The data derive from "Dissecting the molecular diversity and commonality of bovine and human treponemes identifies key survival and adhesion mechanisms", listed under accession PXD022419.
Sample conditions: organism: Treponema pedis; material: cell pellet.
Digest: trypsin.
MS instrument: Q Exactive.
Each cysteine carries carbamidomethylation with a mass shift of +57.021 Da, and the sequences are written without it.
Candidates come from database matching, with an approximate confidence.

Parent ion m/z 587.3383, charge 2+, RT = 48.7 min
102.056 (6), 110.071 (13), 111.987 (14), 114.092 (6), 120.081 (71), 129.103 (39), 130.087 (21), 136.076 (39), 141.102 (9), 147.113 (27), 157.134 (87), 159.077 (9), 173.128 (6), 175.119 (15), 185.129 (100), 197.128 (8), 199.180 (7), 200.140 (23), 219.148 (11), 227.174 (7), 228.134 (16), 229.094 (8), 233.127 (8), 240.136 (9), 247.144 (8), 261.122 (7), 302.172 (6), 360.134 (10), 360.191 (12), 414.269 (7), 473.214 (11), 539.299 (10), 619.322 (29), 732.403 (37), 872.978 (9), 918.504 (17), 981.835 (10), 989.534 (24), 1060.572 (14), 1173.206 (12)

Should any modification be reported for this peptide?
Modifications to report: none.

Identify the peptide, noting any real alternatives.
1. IAASVLNNMLK, 99%

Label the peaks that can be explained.
b2+ at 185.13 | a2+ at 157.13 | y1-H2O+ at 129.10 | y6+ at 732.40 | y5+ at 619.32 | y1+ at 147.11 | y9+ at 989.53 | LN-CO internal at 200.14 | y1-NH3+ at 130.09 | y8+ at 918.50 | LN internal at 228.13 | y10+ at 1060.57 | LNNM internal at 473.21 | NNM internal at 360.13 | AS internal at 159.08 | NN internal at 229.09

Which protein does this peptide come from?
diguanylate cyclase (TPE_0509, S5ZSE2, Treponema pedis), residues 125 to 135.